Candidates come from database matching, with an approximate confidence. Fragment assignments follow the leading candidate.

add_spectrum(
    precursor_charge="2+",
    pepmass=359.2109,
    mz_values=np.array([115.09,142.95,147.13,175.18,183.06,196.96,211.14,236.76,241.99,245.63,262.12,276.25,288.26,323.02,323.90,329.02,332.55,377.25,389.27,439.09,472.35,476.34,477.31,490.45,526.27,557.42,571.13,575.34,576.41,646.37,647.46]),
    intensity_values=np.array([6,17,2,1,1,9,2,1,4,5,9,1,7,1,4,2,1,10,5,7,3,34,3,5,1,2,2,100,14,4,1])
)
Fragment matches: y1 +K = 147.13 | y3 +LE = 389.27 | y4 +S = 476.34 | y5 +V = 575.34 | y5++ = 288.26 | y6 +A = 646.37 | y6++ = 323.90 | b2 +AA = 142.95 | b3 +V = 241.99 | b4 +S = 329.02 | y5-H2O = 557.42 | a2 = 115.09 | y4 isotope = 477.31 | y5 isotope = 576.41 | y6 isotope = 647.46
Putative peptide: AAVSLEK
Match probability: 0.99
Other possibilities: nothing close
Calculated mass: 716.4069 Da
Precursor mass error: +0.5 ppm
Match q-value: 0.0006
Residues whose order the peaks leave open: L5-E6

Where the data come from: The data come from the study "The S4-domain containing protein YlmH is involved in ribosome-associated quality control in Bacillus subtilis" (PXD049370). Sample: Bacillus subtilis subsp. subtilis str. 168. The sample: strain: 168; material: cells; medium: LB; extract: anti-FLAG affinity pull-down, in-gel tryptic digest. Cleavage enzyme: trypsin. The instrument used was Q Exactive Plus. Fragment masses are of low resolution, good to about 0.5 m/z.